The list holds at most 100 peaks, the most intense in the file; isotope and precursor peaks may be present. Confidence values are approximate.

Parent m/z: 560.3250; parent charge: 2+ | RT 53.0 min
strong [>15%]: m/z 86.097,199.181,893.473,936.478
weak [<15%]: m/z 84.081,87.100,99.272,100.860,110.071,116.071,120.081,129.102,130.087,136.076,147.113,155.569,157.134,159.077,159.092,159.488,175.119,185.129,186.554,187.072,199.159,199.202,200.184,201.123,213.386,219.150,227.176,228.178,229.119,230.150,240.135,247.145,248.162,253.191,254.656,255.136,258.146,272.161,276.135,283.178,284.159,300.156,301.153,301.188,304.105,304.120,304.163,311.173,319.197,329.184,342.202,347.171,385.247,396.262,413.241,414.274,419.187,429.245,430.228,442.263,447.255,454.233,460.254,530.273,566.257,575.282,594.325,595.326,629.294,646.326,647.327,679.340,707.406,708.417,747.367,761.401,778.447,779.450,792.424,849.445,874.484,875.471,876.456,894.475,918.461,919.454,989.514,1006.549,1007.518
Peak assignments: 84.08 -> imm K-NH3, 86.10 -> imm L/I, 87.10 -> imm L/I isotope, 120.08 -> imm F, 129.10 -> y1-H2O+, 130.09 -> y1-NH3+, 147.11 -> y1+, 159.08 -> DA-CO internal, 187.07 -> DA internal, 199.18 -> a2+, 200.18 -> a2+ isotope, 201.12 -> ID-CO internal, 227.18 -> b2+, 228.18 -> b2+ isotope, 229.12 -> ID internal, 230.15 -> y2-H2O+, 248.16 -> y2+, 276.14 -> FQ internal, 300.16 -> IDA internal, 301.15 -> QAT internal, 301.19 -> y3-H2O+, 319.20 -> y3+, 342.20 -> b3+, 347.17 -> FQA internal, 385.25 -> a4+, 413.24 -> b4+, 429.25 -> y4-H2O+, 430.23 -> y4-NH3+, 447.26 -> y4+, 460.25 -> AIFQ internal, 594.33 -> y5+, 595.33 -> y5+ isotope, 707.41 -> y6+, 778.45 -> y7+, 779.45 -> y7+ isotope, 893.47 -> y8+, 894.48 -> y8+ isotope, 1006.55 -> y9+
Top candidate: IIDAIFQATK
Posterior probability: 99%
Other possibilities: none close
Molecular formula: C52H86N12O15
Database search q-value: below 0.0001
Neutral mass: 1118.635 Da
Residues the ladder does not order: none
Likely co-fragmented peptide: IASGLLFDER, 2+, precursor 560.80. Ions: 175.12 -> y1+, 185.13 -> b2+, 272.16 -> b3+, 304.16 -> y2+, 329.18 -> b4+, 419.19 -> y3+, 442.26 -> b5+, 566.26 -> y4+, 679.34 -> y5+, 792.42 -> y6+, 849.45 -> y7+, 936.48 -> y8+, 1007.52 -> y9+

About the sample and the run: Sample source (organism): Maribacter sp. MAR_2009_72. Conditions of this sample: strain: MAR_2009_72 (DSM 29384); material: cells; medium: HaHa_100V with 0.3 g/L casamino acids; treatment: galactose; dose: 2 g/L; time: harvest at OD600 0.25. The digesting enzyme was trypsin. Instrument used: Q Exactive HF. Fragmentation used: HCD.